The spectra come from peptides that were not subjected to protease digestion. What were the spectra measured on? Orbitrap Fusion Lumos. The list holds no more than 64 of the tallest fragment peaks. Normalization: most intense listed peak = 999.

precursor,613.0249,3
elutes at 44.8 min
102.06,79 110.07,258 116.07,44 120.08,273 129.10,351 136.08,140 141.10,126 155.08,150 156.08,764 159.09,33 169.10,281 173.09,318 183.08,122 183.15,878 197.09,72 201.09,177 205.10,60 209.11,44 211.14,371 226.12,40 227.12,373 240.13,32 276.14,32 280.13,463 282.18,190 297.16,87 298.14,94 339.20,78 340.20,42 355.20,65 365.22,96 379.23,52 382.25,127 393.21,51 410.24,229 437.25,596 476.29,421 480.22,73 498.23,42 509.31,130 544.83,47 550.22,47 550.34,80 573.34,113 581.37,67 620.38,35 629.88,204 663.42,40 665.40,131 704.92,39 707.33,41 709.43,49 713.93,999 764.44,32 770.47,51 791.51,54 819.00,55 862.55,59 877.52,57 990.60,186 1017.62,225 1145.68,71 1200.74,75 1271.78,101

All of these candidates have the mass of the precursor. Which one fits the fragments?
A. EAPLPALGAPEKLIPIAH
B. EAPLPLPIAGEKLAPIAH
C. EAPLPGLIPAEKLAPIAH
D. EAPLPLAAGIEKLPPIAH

Answer: A

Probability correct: 0.99
Matched peaks: 156.08 y1 | 227.12 y2 | 340.20 y3 | 437.25 y4 | 550.34 y5 | 663.42 y6 | 791.51 y7 | 1017.62 y9 | 509.31 y9^2 | 544.83 y10^2 | 1145.68 y11 | 573.34 y11^2 | 629.88 y12^2 | 665.40 y13^2 | 713.93 y14^2 | 770.47 y15^2 | 819.00 y16^2 | 201.09 b2 | 298.14 b3 | 209.11 y2-18 | 704.92 y14-18^2 | 183.08 b2-18 | 280.13 b3-18 | 393.21 b4-18 | 102.06 a1 | 173.09 a2 | 141.10 int AP-28 | 169.10 int AP | 183.15 int PL-28 | 211.14 int PL | 226.12 int GAP | 282.18 int APL | 339.20 int PALG | 355.20 int PEK | 379.23 int APLP | 410.24 int PALGA | 581.37 int PEKLI | 110.07 Imm-H